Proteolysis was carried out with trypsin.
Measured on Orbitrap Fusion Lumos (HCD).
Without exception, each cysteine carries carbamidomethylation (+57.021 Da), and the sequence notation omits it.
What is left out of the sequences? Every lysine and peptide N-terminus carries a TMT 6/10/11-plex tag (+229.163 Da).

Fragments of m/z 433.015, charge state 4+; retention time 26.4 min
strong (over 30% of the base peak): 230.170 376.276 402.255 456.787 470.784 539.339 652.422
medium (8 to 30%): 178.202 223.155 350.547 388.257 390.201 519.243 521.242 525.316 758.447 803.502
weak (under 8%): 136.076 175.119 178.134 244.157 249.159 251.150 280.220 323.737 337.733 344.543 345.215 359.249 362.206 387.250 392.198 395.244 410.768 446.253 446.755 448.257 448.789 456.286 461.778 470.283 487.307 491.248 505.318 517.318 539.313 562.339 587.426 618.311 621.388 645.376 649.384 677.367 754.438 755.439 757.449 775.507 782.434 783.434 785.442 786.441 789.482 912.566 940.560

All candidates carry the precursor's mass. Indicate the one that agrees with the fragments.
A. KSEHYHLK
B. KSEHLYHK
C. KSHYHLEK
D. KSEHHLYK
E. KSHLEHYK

Candidate D. The matched b and y ions number 9 for A, 9 for B, 4 for C, 12 for D and 4 for E.

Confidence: 0.99
Peak identities: 136.076 -> Y immonium, 223.155 -> HL-CO internal, 230.170 -> tag ion, 251.150 -> HL internal, 337.733 -> b2²⁺, 359.249 -> y1-NH3, 376.276 -> y1, 395.244 -> y4²⁺, 402.255 -> b3²⁺, 461.778 -> b4-H2O²⁺, 470.784 -> b4²⁺, 539.313 -> b5²⁺, 539.339 -> y2, 587.426 -> b1, 652.422 -> y3, 775.507 -> a3, 789.482 -> y4, 803.502 -> b3, 912.566 -> a4, 940.560 -> b4